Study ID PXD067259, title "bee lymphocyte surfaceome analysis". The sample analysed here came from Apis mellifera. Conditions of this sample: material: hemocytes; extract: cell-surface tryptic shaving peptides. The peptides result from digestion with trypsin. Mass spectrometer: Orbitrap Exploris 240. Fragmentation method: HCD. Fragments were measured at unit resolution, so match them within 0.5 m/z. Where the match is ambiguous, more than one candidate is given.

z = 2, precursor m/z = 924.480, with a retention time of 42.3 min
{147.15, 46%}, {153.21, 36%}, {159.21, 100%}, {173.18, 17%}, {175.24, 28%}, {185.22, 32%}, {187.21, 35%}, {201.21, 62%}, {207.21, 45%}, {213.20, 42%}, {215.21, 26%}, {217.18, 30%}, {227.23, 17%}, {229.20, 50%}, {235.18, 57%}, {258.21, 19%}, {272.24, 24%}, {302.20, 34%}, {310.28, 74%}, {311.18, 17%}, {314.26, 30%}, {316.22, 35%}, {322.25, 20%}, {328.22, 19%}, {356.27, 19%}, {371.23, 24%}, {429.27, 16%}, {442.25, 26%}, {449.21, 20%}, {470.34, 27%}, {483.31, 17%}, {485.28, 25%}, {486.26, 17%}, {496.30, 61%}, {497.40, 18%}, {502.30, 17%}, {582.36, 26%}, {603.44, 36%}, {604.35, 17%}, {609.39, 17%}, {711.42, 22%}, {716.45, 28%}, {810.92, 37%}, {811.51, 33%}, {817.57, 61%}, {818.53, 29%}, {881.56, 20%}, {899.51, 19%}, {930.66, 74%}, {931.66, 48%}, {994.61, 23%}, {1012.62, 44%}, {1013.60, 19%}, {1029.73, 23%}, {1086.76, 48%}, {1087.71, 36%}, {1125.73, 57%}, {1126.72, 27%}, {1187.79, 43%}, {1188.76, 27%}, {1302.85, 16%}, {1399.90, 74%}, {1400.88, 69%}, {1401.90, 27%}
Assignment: FSVDPDTGVLTITNVNR
Chance of being right: 99%
Modifications: none
Formula: C80H130N22O28
Calculated mass: 1846.9425 Da
Explained intensity: 43%
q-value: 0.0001
Species: Apis mellifera
Neutral mass: 1846.945 Da
Fragment annotation: y1 175.24, a2 207.21, b2-H2O 217.18, b2 235.18, y2-NH3 272.24, b3-H2O 316.22, y3-NH3 371.23, b4 449.21, y4-NH3 485.28, y4 502.30, y5 603.44, y5 13C 604.35, y6 716.45, y7 817.57, y7 13C 818.53, y8 930.66, y8 13C 931.66, y9 1029.73, y10 1086.76, y10 13C 1087.71, y11 1187.79, y11 13C 1188.76, y12 1302.85, y13 1399.90, y13 13C 1400.88